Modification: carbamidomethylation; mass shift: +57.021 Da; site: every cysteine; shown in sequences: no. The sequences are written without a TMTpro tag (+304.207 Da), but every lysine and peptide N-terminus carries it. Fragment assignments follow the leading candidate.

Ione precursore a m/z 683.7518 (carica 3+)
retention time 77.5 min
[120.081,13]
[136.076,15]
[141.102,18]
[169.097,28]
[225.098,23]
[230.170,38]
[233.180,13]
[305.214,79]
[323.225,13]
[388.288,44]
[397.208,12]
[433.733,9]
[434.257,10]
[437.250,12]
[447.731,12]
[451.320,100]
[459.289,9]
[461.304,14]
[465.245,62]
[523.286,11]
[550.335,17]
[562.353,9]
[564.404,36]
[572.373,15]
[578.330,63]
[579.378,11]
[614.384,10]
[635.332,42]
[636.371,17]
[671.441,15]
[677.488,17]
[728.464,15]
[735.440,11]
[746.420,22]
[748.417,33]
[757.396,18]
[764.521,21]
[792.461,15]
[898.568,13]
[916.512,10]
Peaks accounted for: y(1) +K 451.320 | y(2) +L 564.404 | y(3) +I 677.488 | y(4) +S 764.521 | b(2) +M(+15.99)A 523.286 | b(3) +L 636.371 | b(4) +V 735.440 | b(5) +G 792.461 | b(2)-CH4SO 459.289 | b(3)-CH4SO 572.373 | b(4)-CH4SO 671.441 | b(5)-CH4SO 728.464 | b(7)-CH4SO 898.568 | whole tag 305.214
Putative peptide: M(+15.99)ALVGLGVSHSILK
Confidence in the match: 99%
Error: +1.1 ppm; Matched intensity: 40%; Bond coverage: 8 of 13; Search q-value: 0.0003; Source protein: Cytochrome b-c1 complex subunit 2, mitochondrial (Uqcrc2, P32551); Taxon: Rattus norvegicus; Measured neutral mass: 2048.234 Da

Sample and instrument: Species: Rattus norvegicus. Experimental condition: strain: Wistar (RjHan:WI), male; material: liver; fraction: 1. Proteolysis was carried out with trypsin. Data were collected with HCD fragmentation on Q Exactive HF.